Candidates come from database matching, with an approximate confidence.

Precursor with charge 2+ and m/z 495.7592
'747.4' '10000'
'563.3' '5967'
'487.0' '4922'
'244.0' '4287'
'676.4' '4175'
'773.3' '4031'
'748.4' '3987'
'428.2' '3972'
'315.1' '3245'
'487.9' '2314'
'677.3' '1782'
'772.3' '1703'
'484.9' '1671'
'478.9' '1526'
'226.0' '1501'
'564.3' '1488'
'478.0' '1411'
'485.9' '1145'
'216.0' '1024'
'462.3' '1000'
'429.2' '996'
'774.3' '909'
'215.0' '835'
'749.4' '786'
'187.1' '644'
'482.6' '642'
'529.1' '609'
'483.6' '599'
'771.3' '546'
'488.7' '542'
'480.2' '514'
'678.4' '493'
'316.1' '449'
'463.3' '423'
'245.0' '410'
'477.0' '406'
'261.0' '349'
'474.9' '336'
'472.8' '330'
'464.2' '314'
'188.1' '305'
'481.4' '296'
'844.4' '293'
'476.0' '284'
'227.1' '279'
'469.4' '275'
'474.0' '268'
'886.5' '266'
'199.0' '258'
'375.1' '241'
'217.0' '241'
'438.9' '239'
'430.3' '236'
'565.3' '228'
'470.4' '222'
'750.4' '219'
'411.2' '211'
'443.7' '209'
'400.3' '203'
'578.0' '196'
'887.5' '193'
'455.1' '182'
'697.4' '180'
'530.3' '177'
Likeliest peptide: NEAITSVEK
Confidence in the match: confident
Mods: none | Monoisotopic mass: 989.5029 Da | Mass error: +0.9 ppm | Intensity explained: 65% | Observed mass: 989.504 Da | Specificity: one end was not made by the enzyme | Residues whose order the peaks leave open: N1-E2, V7-E8
Identified fragments:
'747.4' '10000' (y7+)
'563.3' '5967' (y5+)
'487.0' '4922' (p-H2O++)
'244.0' '4287' (b2+)
'676.4' '4175' (y6+)
'773.3' '4031' (unassigned)
'748.4' '3987' (y7+ 13C)
'428.2' '3972' (b4+)
'315.1' '3245' (b3+)
'487.9' '2314' (unassigned)
'677.3' '1782' (y6+ 13C)
'772.3' '1703' (unassigned)
'484.9' '1671' (unassigned)
'478.9' '1526' (unassigned)
'226.0' '1501' (b2-H2O+)
'564.3' '1488' (y5+ 13C)
'478.0' '1411' (unassigned)
'485.9' '1145' (unassigned)
'216.0' '1024' (a2+)
'462.3' '1000' (y4+)
'429.2' '996' (b4+ 13C)
'774.3' '909' (unassigned)
'215.0' '835' (unassigned)
'749.4' '786' (unassigned)
'187.1' '644' (unassigned)
'482.6' '642' (unassigned)
'529.1' '609' (b5+)
'483.6' '599' (unassigned)
'771.3' '546' (unassigned)
'488.7' '542' (unassigned)
'480.2' '514' (unassigned)
'678.4' '493' (unassigned)
'316.1' '449' (unassigned)
'463.3' '423' (y4+ 13C)
'245.0' '410' (unassigned)
'477.0' '406' (unassigned)
'261.0' '349' (unassigned)
'474.9' '336' (unassigned)
'472.8' '330' (unassigned)
'464.2' '314' (unassigned)
'188.1' '305' (unassigned)
'481.4' '296' (unassigned)
'844.4' '293' (b8+)
'476.0' '284' (unassigned)
'227.1' '279' (unassigned)
'469.4' '275' (unassigned)
'474.0' '268' (unassigned)
'886.5' '266' (unassigned)
'199.0' '258' (unassigned)
'375.1' '241' (y3+)
'217.0' '241' (unassigned)
'438.9' '239' (unassigned)
'430.3' '236' (unassigned)
'565.3' '228' (unassigned)
'470.4' '222' (unassigned)
'750.4' '219' (unassigned)
'411.2' '211' (b4-NH3+)
'443.7' '209' (unassigned)
'400.3' '203' (unassigned)
'578.0' '196' (unassigned)
'887.5' '193' (unassigned)
'455.1' '182' (unassigned)
'697.4' '180' (unassigned)
'530.3' '177' (b5+ 13C)

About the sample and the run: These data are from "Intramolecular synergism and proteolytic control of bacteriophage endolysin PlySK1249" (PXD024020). Organisms in this study: Streptococcus agalactiae FSL S3-026 and Streptococcus dysgalactiae subsp. equisimilis SK1249. Cleaved with trypsin. MS2 resolution: low (0.5 m/z tolerance).